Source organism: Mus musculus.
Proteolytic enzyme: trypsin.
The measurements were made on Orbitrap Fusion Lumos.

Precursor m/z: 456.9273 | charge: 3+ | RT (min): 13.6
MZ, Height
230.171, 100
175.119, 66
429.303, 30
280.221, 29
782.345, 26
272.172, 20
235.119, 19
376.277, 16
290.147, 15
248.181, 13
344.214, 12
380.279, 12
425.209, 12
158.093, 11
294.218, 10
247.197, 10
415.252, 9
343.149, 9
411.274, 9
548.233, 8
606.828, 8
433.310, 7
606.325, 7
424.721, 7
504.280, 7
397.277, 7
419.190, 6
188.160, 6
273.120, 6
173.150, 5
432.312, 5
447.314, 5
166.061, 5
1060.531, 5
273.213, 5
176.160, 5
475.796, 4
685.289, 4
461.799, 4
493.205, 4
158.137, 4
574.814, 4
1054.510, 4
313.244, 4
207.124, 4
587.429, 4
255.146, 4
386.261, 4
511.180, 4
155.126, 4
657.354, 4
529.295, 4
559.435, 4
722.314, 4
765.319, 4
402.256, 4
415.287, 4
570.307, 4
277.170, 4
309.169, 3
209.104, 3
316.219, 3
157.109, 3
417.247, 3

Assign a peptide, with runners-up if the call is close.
{"(+229.16)-K(+229.16)PHEEDR": 0.99}

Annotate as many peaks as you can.
intact tag at 230.171, y1 at 175.119, y6 at 782.345, y2 at 290.147, y1-17 at 158.093, b1^2 at 294.218, y5^2 at 343.149, b3^2 at 411.274, y4 at 548.233, y3 at 419.190, y2-17 at 273.120, b4^2 at 475.796, y5 at 685.289, int(PHEE) at 493.205, b1 at 587.429, int(HEED) at 511.180, a1 at 559.435, y6-17 at 765.319, y1-18 at 157.109

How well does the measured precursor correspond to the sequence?
Calculated m/z: 456.9260; error: +2.7 ppm.

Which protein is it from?
Intersectin-1 (Itsn1, Q9Z0R4), residues 673 to 679.

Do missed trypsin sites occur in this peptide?
No missed sites.

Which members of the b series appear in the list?
b1, b3 and b4.